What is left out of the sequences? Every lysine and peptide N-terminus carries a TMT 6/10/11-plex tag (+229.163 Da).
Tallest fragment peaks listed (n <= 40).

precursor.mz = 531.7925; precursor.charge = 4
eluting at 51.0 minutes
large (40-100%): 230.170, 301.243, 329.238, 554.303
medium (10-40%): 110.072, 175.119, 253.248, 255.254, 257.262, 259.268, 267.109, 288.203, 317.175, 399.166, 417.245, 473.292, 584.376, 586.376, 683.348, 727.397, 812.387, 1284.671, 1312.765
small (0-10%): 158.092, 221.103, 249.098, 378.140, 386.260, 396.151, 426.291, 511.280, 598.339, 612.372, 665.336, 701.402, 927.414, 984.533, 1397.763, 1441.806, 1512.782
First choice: VPWDIKDEEHEIR (confident, 99%)
Molecular formula: C90[13C]8H152N22[15N]2O28 | Calculated monoisotopic mass: 2123.1417 Da | Precursor error: -0.4 ppm | Matched intensity: 78% | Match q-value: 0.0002 | From protein: Small heat shock protein (KIW84_052268, A0A9D4WPF5) | Protein positions: 78-90 | Protein's organism: Pisum sativum | Neutral mass: 2123.141 Da | Order taken from the database: none
Fragment matches: imm H 110.07; y1-NH3 158.09; y1 175.12; cleaved tag 230.17; internal EH-H2O 249.10; internal EH 267.11; y2 288.20; a1 301.24; b1 329.24; internal EEH-H2O 378.14; internal EEH 396.15; internal PWD 399.17; y3 417.25; b2 426.29; internal KD 473.29; y4 554.30; a3 584.38; internal DIK 586.38; b3 612.37; y5-H2O 665.34; y5 683.35; internal DIKD 701.40; b4 727.40; y6 812.39; y7 927.41; internal PWDIKD 984.53; y8 1284.67; b7 1312.77; y9 1397.76; b8 1441.81; y10 1512.78

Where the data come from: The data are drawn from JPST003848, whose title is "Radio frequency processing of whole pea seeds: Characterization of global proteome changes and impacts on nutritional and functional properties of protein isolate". The sample derives from Lathyrus oleraceus subsp. oleraceus. Protein isolate from pea seeds, TMT labelling, fractionation into 8 fractions per plex, LC-MS/MS on Q Exactive. Sample conditions: material: seed protein isolate. Cleaved with trypsin. Recorded on Q Exactive.